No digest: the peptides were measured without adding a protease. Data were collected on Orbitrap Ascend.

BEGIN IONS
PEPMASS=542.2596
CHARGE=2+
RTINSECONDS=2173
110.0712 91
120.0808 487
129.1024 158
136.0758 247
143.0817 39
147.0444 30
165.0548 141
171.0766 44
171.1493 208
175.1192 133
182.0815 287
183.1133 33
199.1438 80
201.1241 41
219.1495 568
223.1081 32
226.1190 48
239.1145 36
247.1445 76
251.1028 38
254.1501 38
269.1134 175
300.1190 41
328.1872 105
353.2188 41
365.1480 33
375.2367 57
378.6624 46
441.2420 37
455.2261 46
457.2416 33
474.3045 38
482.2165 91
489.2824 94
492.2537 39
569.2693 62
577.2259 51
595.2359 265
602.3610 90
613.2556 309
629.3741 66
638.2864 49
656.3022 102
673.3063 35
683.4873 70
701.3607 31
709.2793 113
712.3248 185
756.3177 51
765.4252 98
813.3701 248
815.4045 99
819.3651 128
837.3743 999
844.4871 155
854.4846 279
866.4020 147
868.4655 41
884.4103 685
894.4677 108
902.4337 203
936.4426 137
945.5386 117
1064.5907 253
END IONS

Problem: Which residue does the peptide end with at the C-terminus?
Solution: The residue is tyrosine (Y).

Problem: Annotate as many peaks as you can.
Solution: 120.0808 = imm F; 136.0758 = imm Y; 182.0815 = y1; 219.1495 = a2; 247.1445 = b2; 251.1028 = y2-H2O; 269.1134 = y2; 365.1480 = y4-H2O; 375.2367 = b3; 455.2261 = KNPD internal; 489.2824 = b4; 577.2259 = y6-H2O; 595.2359 = y6; 701.3607 = b6; 709.2793 = y7; 815.4045 = b8; 819.3651 = y8-H2O; 837.3743 = y8; 902.4337 = b9; 936.4426 = y9

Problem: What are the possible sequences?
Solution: FVKNPDGGSY
Chance of being right: 99%

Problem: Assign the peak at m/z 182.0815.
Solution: Peak m/z 182.0815 -> y1: the last residue (Y), charge 1+.

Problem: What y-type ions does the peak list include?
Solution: y1, y2, y6, y7, y8 and y9.